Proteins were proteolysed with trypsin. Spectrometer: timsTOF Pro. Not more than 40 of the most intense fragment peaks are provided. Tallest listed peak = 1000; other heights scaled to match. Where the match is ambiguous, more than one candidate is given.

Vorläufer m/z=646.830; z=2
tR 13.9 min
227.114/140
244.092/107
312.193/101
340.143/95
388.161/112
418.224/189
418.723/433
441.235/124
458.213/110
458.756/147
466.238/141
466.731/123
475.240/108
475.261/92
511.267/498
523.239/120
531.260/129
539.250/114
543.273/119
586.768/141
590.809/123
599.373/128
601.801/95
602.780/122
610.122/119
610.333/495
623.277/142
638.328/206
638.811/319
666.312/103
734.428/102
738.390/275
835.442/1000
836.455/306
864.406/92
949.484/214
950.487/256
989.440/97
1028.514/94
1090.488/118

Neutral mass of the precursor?
1291.645 Da, where the mass equals 2 times (m/z − 1.00728).

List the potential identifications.
  LTENPQVAQHR	secure, 99%

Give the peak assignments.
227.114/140 [?]
244.092/107 [EN internal]
312.193/101 [?]
340.143/95 [?]
388.161/112 [?]
418.224/189 [y7^2+]
418.723/433 [?]
441.235/124 [?]
458.213/110 [?]
458.756/147 [?]
466.238/141 [?]
466.731/123 [y8-NH3^2+]
475.240/108 [?]
475.261/92 [?]
511.267/498 [y4]
523.239/120 [?]
531.260/129 [?]
539.250/114 [?]
543.273/119 [?]
586.768/141 [?]
590.809/123 [?]
599.373/128 [?]
601.801/95 [?]
602.780/122 [?]
610.122/119 [?]
610.333/495 [y5]
623.277/142 [?]
638.328/206 [?]
638.811/319 [?]
666.312/103 [?]
734.428/102 [?]
738.390/275 [y6]
835.442/1000 [y7]
836.455/306 [?]
864.406/92 [?]
949.484/214 [y8]
950.487/256 [y8 13C]
989.440/97 [?]
1028.514/94 [?]
1090.488/118 [?]

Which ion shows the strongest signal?
For m/z 835.442, the assignment is y7: the last 7 residues (PQVAQHR), charge 1+.

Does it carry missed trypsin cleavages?
No.

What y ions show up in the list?
y4, y5, y6, y7 and y8.

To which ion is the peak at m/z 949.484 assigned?
m/z: 949.484 | Ion: y8 | Description: the last 8 residues (NPQVAQHR), charge 1+